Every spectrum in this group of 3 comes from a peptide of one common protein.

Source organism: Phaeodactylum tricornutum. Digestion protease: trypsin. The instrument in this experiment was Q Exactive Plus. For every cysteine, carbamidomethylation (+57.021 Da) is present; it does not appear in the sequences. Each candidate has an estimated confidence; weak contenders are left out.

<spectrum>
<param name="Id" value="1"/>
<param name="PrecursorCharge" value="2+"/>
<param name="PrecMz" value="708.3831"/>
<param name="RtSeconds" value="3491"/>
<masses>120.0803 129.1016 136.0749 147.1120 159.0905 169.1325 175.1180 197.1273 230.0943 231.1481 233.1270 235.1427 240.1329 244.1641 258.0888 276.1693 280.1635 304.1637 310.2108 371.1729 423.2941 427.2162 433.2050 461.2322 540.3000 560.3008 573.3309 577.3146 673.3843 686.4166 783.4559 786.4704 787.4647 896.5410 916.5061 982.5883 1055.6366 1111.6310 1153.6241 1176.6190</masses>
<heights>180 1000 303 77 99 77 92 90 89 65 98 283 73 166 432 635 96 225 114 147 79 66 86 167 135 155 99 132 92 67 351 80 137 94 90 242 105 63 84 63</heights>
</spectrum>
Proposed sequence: [-17.0265]-QKPYETIGDLIR
How sure: 95%
Lower-ranked matches: none found
Assigned peaks: 175.12 = y1, 573.33 = y5, 686.42 = y6, 787.46 = y7, 916.51 = y8, 1176.62 = y10, 240.13 = b2, 136.07 = immonium Y

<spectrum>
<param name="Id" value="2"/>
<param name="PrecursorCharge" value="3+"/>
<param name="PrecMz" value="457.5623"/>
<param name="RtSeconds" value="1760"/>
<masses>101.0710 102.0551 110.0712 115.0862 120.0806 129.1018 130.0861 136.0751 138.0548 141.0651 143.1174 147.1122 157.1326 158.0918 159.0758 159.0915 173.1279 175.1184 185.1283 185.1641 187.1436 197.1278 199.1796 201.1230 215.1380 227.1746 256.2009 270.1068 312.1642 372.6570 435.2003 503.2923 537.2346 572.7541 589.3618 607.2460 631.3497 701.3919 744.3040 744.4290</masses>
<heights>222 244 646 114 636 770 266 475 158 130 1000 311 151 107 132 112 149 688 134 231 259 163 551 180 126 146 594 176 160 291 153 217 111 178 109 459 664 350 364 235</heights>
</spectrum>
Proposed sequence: LLASELHGDMER
How sure: 99%
Lower-ranked matches: none found
Assigned peaks: 175.12 = y1, 435.20 = y3, 607.25 = y5, 744.30 = y6, 372.66 = y6++, 537.23 = y9++, 572.75 = y10++, 227.17 = b2, 158.09 = y1-NH3, 199.18 = a2, 102.06 = immonium E, 110.07 = immonium H

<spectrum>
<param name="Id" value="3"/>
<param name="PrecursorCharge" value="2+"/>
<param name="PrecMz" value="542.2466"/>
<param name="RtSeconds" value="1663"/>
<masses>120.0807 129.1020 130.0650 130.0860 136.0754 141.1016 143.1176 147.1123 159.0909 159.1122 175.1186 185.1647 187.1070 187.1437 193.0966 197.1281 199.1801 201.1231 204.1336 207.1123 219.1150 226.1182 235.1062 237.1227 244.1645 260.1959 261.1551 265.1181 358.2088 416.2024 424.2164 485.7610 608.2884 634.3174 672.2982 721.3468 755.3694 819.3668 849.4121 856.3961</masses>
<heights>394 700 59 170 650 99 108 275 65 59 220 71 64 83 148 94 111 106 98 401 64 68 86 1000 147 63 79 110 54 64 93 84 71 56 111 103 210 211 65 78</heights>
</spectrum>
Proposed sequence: TYFTM[+15.9949]YNK
How sure: 99%
Lower-ranked matches: none found
Assigned peaks: 147.11 = y1, 261.16 = y2, 424.22 = y3, 672.30 = y5, 819.37 = y6, 265.12 = b2, 129.10 = y1-H2O, 130.09 = y1-NH3, 755.37 = y6-CH4SO, 237.12 = a2, 120.08 = immonium F, 136.08 = immonium Y

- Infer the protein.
  Annexin (PTTT1_LOCUS43876, A0A8J9TVY7).

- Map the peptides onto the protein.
  TYFTMYNK (136-143), LLASELHGDMER (148-159), QKPYETIGDLIR (255-266).

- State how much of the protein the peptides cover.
  Out of 333 residues, 32; that is 10%.